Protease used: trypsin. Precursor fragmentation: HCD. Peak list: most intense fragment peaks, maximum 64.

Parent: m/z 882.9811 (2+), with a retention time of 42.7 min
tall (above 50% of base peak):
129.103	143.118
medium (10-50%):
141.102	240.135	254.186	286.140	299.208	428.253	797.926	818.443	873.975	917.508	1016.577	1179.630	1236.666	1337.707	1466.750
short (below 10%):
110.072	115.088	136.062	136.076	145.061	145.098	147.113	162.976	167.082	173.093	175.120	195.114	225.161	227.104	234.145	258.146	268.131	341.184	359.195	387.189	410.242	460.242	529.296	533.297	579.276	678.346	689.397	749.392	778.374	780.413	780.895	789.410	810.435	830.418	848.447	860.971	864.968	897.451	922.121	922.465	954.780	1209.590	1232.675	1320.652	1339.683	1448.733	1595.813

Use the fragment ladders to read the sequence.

Precursor m/z 882.9811, charge 2+, neutral mass 1763.948 Da.

For the y series, read from the C-terminus and start from water plus a proton (19.018):
y1 147.113: +128.095 = K
y(n) 533.297: +386.184 = a stretch that the mass alone does not identify
y(n) 689.397: +156.100 = R
y(n) 818.443: +129.046 = E
y(n) 917.508: +99.065 = V
y(n) 1016.577: +99.069 = V
y(n) 1179.630: +163.053 = Y
y(n) 1236.666: +57.036 = G
y(n) 1337.707: +101.041 = T
y(n) 1466.750: +129.043 = E
Remainder from the last y ion to MH+: 298.20 = a stretch that the mass alone does not identify

b-ion series, N-terminus onward, starting at 1.007 (a proton):
b(n) 299.208: +298.201 = a stretch that the mass alone does not identify
b(n) 428.253: +129.045 = E
b(n) 529.296: +101.043 = T
b(n) 749.392: +220.096 = a gap that fits G + Y (order open)
b(n) 848.447: +99.055 = V
b(n) 1232.675: +384.228 = a stretch that the mass alone does not identify

Partial sequence: [298.201 Da]ETGYVVER[386.184 Da]K.

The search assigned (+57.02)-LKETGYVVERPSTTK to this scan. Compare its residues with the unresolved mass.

Gap 298.201 -> (+57.02)-LK (298.200)
Gap 386.184 -> PSTT (386.180)
The peptide's calculated mass is 1763.942 Da.

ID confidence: 0.85
Fragment assignments:
129.103,y1-H2O
136.076,imm(Y)
143.118,a1
147.113,y1
240.135,internal KE-H2O
258.146,internal KE
268.131,internal PST-H2O
286.140,internal PST
299.208,b2
341.184,internal KET-H2O
359.195,internal KET
387.189,internal PSTT
410.242,b3-H2O
428.253,b3
529.296,b4
533.297,y5
689.397,y6
749.392,b6
789.410,y14-NH3(2+)
797.926,y14(2+)
818.443,y7
848.447,b7
873.975,parent-H2O(2+)
917.508,y8
1016.577,y9
1179.630,y10
1232.675,b10
1236.666,y11
1337.707,y12
1448.733,y13-H2O
1466.750,y13